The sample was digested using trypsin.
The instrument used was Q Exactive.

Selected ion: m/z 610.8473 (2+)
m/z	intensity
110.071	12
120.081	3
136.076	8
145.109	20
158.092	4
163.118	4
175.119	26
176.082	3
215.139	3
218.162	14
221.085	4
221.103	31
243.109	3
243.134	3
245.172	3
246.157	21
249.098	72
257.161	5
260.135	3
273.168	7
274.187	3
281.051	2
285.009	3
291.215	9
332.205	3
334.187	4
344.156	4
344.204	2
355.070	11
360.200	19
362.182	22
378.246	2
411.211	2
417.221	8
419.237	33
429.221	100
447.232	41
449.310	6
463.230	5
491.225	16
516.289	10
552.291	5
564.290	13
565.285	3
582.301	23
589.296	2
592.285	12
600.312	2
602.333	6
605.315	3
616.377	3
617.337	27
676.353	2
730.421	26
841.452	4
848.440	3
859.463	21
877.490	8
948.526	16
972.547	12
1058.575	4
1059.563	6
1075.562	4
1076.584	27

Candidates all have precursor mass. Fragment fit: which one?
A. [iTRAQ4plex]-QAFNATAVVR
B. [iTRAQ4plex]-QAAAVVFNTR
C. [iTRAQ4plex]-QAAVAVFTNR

Pick A, [iTRAQ4plex]-QAFNATAVVR. Looking at matched b and y ions, we get 11 for A, 5 for B and 5 for C.

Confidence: very strong
Fragment ions: 175.119 y1; 730.421 y7; 145.109 cleaved tag; 948.526 y9; 877.490 y8; 273.168 b1; 602.333 precursor-NH3++; 257.161 y2-NH3; 158.092 y1-NH3; 245.172 a1; 605.315 b4; 120.081 Imm-F; 616.377 y6; 274.187 y2; 848.440 b7; 676.353 b5; 344.204 b2